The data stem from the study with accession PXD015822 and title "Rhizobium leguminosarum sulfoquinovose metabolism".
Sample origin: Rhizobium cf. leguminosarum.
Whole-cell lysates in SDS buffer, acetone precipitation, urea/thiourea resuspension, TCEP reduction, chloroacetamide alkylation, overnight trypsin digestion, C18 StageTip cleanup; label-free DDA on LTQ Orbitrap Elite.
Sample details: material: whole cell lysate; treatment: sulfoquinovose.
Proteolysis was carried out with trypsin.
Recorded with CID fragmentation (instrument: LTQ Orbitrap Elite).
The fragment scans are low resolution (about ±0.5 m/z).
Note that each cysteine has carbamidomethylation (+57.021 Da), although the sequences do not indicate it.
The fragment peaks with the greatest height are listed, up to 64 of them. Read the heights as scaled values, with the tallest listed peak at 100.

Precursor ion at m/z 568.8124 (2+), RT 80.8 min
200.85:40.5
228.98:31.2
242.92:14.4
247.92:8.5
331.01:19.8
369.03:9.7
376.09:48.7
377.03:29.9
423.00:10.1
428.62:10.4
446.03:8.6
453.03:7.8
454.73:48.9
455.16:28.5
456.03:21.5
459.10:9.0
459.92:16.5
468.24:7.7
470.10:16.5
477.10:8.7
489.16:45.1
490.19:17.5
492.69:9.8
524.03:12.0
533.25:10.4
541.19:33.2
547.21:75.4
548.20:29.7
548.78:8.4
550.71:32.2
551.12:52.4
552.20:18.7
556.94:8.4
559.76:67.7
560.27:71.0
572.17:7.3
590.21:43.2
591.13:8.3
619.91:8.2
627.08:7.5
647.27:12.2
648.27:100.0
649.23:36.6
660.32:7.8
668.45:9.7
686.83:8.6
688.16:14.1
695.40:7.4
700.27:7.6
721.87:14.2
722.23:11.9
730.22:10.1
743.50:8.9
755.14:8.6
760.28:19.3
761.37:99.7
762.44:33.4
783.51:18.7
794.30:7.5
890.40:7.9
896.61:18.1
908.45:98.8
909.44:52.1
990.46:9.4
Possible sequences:
#1 DLFLTGLETK	50%
#2 DLFLTGIETK	50%
These differ only by I and L, which have the same mass.
Measured neutral mass: 1135.610 Da
Marked peaks, assuming the first: y2 247.92 | y4 490.19 | y5 547.21 | y6 648.27 | y7 761.37 | y8 908.45 | y8²⁺ 454.73 | b2 228.98 | b3 376.09 | b4 489.16 | b5 590.21 | b6 647.27 | b7 760.28 | b9 990.46 | y8-H2O 890.40 | b5-H2O 572.17 | prec-H2O²⁺ 559.76 | y5 isotope 548.20 | b5 isotope 591.13 | y6 isotope 649.23 | y7 isotope 762.44 | y8 isotope 909.44